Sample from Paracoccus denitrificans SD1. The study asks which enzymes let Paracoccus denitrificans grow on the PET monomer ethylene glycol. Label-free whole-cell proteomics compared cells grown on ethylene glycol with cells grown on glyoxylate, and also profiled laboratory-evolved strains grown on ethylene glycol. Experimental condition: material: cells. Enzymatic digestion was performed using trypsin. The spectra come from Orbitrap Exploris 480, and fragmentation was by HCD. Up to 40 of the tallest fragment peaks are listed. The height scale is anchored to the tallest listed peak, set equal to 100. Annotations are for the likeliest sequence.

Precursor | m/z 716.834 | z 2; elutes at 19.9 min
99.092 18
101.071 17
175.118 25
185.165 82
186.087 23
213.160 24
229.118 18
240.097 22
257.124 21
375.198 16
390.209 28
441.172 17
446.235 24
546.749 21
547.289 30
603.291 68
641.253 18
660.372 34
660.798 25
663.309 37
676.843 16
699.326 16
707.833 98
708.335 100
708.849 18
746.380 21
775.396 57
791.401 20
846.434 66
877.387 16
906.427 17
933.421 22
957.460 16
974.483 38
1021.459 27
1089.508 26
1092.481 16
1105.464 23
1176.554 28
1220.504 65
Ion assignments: 175.118 is y1, 375.198 is y3, 446.235 is y4, 547.289 is y5, 660.372 is y6, 775.396 is y7, 846.434 is y8, 974.483 is y9, 1089.508 is y10, 1176.554 is y11, 186.087 is b2, 257.124 is b3, 957.460 is y9-NH3, 240.097 is b3-NH3, 441.172 is b5-H2O, 641.253 is b7-NH3, 101.071 is a1, 707.833 is precursor-H2O^2, 708.335 is precursor-NH3^2
Likeliest peptide: QGASDQADLTAAER
Match probability: 0.99
Mods: none
Molecular formula: C56H93N19O25
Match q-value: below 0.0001
Order not shown by the fragments: Q1-G2, A12-E13
Further peaks fit a co-eluting peptide: LDLADDKGTDGTGR, charge 2, m/z 717.35; its peaks: 229.118 is b2, 390.209 is y4, 663.309 is y7, 791.401 is y8, 906.427 is y9, 1021.459 is y10